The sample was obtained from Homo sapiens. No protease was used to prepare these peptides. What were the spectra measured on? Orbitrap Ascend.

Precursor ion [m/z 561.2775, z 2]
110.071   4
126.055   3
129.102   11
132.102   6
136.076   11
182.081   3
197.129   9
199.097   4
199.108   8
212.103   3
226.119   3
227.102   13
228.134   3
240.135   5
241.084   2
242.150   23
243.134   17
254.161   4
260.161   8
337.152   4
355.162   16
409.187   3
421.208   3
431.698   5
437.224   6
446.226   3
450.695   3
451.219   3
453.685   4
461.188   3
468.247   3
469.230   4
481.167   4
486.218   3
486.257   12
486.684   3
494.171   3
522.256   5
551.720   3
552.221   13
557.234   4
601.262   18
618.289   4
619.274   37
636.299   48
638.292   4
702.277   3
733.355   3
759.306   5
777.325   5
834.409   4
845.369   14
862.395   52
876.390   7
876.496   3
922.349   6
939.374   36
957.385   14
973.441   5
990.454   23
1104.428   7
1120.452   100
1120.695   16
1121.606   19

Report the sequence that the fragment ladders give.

Charge 2+ and m/z 561.2775 put the neutral mass of the precursor at 1120.540 Da.

y-ion ladder, read starting at the C-terminus, from H2O plus a proton (19.018):
y1 132.102: +113.084 = L/I
y2 260.161: +128.059 = Q
y4 486.257: +226.096 = a gap (could be E + P, in either order)
Remaining mass between the last y ion and MH+: 635.29 = a gap (residues unknown)

From a start of one proton (1.007), the b ions read from the N-terminal end:
b? 421.208: +420.201 = a gap (residues unknown)
b? 522.256: +101.048 = T
b? 636.299: +114.043 = N
b? 733.355: +97.056 = P
b? 862.395: +129.040 = E
b? 990.454: +128.059 = Q
Taking water and the last b ion from MH+ leaves 113.08 = L/I

These singly charged ions give only part of the sequence: [420.201 Da]TNPEQL. Any L could be I.

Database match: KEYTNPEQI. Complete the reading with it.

420.201 Da is KEY, whose residues add up to 420.201.
Whole peptide: calculated 1120.540 Da, measured 1120.540.

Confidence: 0.99
Peaks accounted for: y1 at 132.102 | imm(Y) at 136.076 | b2-18 at 240.135 | y2-18 at 242.150 | y2-17 at 243.134 | y2 at 260.161 | int(PEQ-18) at 337.152 | int(PEQ) at 355.162 | b3 at 421.208 | b7(2+) at 431.698 | y4-18 at 468.247 | y4-17 at 469.230 | y4 at 486.257 | b4 at 522.256 | b5-18 at 618.289 | b5-17 at 619.274 | b5 at 636.299 | b6 at 733.355 | b7-17 at 845.369 | b7 at 862.395 | b8 at 990.454